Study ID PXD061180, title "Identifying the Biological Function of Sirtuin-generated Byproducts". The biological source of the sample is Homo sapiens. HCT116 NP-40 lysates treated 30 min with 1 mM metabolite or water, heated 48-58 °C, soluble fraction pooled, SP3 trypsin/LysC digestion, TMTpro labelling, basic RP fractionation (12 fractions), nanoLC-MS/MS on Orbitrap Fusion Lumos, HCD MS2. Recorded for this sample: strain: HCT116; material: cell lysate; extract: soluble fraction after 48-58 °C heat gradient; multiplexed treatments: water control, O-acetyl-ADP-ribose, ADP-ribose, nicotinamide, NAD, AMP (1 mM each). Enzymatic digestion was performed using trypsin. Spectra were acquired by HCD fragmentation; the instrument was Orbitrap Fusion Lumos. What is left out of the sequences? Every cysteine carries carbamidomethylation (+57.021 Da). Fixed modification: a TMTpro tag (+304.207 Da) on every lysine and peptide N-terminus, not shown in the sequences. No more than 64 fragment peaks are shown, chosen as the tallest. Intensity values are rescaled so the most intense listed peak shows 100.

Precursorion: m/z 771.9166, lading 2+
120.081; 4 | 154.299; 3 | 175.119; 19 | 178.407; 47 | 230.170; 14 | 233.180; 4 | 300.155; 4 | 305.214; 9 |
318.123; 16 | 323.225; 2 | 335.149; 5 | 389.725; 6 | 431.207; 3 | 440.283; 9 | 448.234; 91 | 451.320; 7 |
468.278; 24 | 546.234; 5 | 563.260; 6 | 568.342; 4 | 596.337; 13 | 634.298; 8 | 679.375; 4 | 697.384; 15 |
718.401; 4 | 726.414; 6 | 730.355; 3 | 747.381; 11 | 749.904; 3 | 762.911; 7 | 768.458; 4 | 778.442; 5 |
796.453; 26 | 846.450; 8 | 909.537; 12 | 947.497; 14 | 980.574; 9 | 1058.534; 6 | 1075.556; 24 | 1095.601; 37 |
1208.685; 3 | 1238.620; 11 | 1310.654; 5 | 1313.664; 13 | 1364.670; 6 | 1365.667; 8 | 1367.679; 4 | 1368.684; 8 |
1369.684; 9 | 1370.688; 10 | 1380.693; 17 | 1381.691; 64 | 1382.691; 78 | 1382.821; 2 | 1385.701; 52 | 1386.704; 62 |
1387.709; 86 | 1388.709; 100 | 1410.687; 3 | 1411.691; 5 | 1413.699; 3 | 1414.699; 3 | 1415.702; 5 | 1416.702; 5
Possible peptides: {"YQTVIADICR": 0.99}
PTMs: only the fixed ones | Formula: C61[13C]7H112N16[15N]2O20S | Theoretical neutral mass: 1541.8197 Da | Precursor mass error: -0.7 ppm | Matched intensity: 38% | Cleavages seen: 9 of 9 | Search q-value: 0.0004 | Source protein: Squalene synthase (FDFT1, P37268) | Protein positions: 139-148 | Species: Homo sapiens | Observed mass: 1541.819 Da
Ion assignments: y3 = 448.23 | b7 = 1095.60 | b4 = 796.45 | y9 = 1075.56 | b1 = 468.28 | y1 = 175.12 | y2-NH3 = 318.12 | b3 = 697.38 | y8 = 947.50 | b2 = 596.34 | b5 = 909.54 | y6 = 747.38 | a1 = 440.28 | b6 = 980.57 | cleaved tag = 305.21 | y7 = 846.45 | y5 = 634.30 | parent-H2O(2+) = 762.91 | y4 = 563.26 | y9-NH3 = 1058.53 | y2 = 335.15 | y4-NH3 = 546.23 | b4-H2O = 778.44 | a4 = 768.46 | internal IAD = 300.16 | a2 = 568.34 | b3-H2O = 679.38 | b8 = 1208.69 | y3-NH3 = 431.21 | y6-NH3 = 730.36